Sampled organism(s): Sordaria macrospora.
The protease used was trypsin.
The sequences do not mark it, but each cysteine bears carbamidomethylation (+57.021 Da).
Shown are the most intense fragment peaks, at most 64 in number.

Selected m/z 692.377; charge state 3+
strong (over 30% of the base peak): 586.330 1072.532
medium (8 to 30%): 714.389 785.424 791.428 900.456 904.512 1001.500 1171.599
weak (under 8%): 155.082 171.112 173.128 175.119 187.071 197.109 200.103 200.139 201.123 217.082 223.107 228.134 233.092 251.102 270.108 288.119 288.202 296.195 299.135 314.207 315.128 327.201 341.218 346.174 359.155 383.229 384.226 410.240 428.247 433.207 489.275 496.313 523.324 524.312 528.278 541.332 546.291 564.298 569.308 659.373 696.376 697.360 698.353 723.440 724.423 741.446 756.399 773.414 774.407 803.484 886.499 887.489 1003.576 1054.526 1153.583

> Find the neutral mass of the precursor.
Mass (neutral) 2074.109 Da, computed as (m/z − 1.00728) × 3.

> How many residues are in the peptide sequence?
19 amino acid residues.

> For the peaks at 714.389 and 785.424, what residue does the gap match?
A difference of 71.035 is observed; it matches alanine (A), residue mass 71.037.

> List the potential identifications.
YSLSLLNIVATDAQPSNIR - 0.99

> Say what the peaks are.
m/z 175.119: y1
m/z 288.202: y2
m/z 489.275: y4
m/z 586.330: y5
m/z 714.389: y6
m/z 785.424: y7
m/z 900.456: y8
m/z 1001.500: y9
m/z 1072.532: y10
m/z 1171.599: y11
m/z 251.102: b2
m/z 564.298: b5
m/z 791.428: b7
m/z 904.512: b8
m/z 1003.576: b9
m/z 569.308: y5-NH3
m/z 696.376: y6-H2O
m/z 697.360: y6-NH3
m/z 1054.526: y10-H2O
m/z 1153.583: y11-H2O
m/z 233.092: b2-H2O
m/z 346.174: b3-H2O
m/z 433.207: b4-H2O
m/z 546.291: b5-H2O
m/z 659.373: b6-H2O
m/z 773.414: b7-H2O
m/z 774.407: b7-NH3
m/z 886.499: b8-H2O
m/z 887.489: b8-NH3
m/z 223.107: a2
m/z 171.112: internal VA
m/z 173.128: internal SL-CO
m/z 187.071: internal DA
m/z 200.103: internal AQ
m/z 200.139: internal LN-CO
m/z 201.123: internal SL
m/z 217.082: internal TD
m/z 228.134: internal LN
m/z 270.108: internal ATD-H2O
m/z 288.119: internal ATD
m/z 296.195: internal LSL-H2O
m/z 299.135: internal PSN
m/z 314.207: internal LSL
m/z 315.128: internal DAQ
m/z 327.201: internal NIV
m/z 341.218: internal LLN
m/z 359.155: internal ATDA
m/z 428.247: internal SLLN

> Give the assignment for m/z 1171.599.
The identity of the m/z 1171.599 peak is y11: the last 11 residues (VATDAQPSNIR), charge 1+.

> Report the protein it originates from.
Importin N-terminal domain-containing protein (SMACR_04482, A0A8S9A044), residues 37 to 55.

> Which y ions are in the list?
y1, y2, y4, y5, y6, y7, y8, y9, y10 and y11.

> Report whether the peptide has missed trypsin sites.
No, none.